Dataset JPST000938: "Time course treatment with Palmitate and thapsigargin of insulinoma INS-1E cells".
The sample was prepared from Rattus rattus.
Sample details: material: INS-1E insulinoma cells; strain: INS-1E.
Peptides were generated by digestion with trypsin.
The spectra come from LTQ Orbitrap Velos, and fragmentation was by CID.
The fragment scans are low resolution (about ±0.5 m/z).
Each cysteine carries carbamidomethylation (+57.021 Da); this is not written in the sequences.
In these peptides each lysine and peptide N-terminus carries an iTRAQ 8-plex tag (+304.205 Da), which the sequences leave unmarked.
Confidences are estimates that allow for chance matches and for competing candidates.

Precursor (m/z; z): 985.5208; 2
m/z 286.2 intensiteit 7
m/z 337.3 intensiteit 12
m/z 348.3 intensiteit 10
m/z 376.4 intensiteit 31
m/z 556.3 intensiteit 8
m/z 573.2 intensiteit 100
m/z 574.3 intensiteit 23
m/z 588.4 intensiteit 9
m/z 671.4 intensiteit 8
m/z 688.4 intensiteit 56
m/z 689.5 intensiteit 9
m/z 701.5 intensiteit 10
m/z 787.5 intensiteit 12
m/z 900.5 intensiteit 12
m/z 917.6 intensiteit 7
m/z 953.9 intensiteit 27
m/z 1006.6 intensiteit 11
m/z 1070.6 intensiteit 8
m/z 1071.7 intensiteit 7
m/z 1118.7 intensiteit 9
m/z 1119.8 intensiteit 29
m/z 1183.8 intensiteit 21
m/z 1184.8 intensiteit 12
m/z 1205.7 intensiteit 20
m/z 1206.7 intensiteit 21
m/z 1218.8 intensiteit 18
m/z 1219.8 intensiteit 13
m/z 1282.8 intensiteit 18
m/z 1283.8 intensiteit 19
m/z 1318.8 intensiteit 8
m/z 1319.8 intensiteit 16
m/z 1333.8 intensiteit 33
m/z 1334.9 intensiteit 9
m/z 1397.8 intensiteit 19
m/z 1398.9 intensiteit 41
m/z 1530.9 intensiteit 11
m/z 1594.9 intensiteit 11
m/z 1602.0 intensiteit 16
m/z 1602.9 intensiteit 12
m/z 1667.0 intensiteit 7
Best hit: AM[+15.9949]ELSFALVN[+0.9840]GNNIR
Est. probability: 0.98
Calculated mass: 1969.0246 Da | Precursor mass error: +1.3 ppm | Intensity explained: 55% | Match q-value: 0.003 | Protein match: AP-1 complex subunit gamma (Ap1g1, A0A8I5Y697) | Residues the ladder does not order: M2-E3, F6-A7, G11-R15
Peak annotations:
  348.3 a1
  376.4 b1
  556.3 y5-NH3
  573.2 y5
  574.3 y5 M+1
  671.4 y6-NH3
  688.4 y6
  689.5 y6 M+1
  787.5 y7
  900.5 y8
  1070.6 b7
  1071.7 b7 M+1
  1118.7 y10
  1183.8 b8
  1184.8 b8 M+1
  1205.7 y11
  1282.8 b9
  1318.8 y12
  1397.8 b10
  1594.9 y14